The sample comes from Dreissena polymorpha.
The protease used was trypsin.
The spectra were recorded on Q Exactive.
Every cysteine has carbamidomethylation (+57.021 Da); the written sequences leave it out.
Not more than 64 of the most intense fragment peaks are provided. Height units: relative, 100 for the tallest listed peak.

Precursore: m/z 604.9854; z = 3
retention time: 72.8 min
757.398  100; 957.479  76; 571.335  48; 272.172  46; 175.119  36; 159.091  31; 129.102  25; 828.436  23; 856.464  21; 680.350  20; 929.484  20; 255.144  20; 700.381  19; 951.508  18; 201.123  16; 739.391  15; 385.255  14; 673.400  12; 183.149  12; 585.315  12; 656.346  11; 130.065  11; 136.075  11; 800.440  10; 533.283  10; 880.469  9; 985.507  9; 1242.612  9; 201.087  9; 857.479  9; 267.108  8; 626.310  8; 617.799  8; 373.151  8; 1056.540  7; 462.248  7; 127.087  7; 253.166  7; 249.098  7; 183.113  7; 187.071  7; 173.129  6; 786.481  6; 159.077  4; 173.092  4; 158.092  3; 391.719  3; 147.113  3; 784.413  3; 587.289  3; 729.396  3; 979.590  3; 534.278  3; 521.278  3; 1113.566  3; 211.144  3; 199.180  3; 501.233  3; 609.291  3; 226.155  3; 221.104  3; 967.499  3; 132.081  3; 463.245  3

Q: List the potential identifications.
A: IRWEATAEVGEWIPR [very high, 99%]

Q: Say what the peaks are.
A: 127.087 -> b2-NH3^2, 158.092 -> y1-NH3, 159.077 -> internal GE-CO, 159.091 -> immonium W, 173.092 -> internal AT, 175.119 -> y1, 183.149 -> internal IP-CO, 187.071 -> internal GE, 201.087 -> internal EA, 211.144 -> internal IP, 253.166 -> b2-NH3, 255.144 -> y2-NH3, 272.172 -> y2, 373.151 -> internal GEW, 385.255 -> y3, 571.335 -> y4, 585.315 -> b4, 656.346 -> b5, 700.381 -> y5, 739.391 -> b6-H2O, 757.398 -> b6, 800.440 -> a7, 828.436 -> b7, 856.464 -> y7, 929.484 -> a8, 957.479 -> b8, 967.499 -> y8-H2O, 985.507 -> y8, 1056.540 -> b9, 1113.566 -> b10, 1242.612 -> b11

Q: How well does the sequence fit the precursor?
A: The error is +1.4 ppm, given a calculated m/z of 604.9846.

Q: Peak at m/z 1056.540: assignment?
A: What appears at m/z 1056.540 is b9, namely the first 9 residues (IRWEATAEV), charge 1+.

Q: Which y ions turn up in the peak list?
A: y1, y2, y3, y4, y5, y7 and y8.

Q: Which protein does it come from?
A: Calpain catalytic domain-containing protein (DPMN_099114, A0A9D4LEW5), residues 430 to 444 (shared; other genes: 1).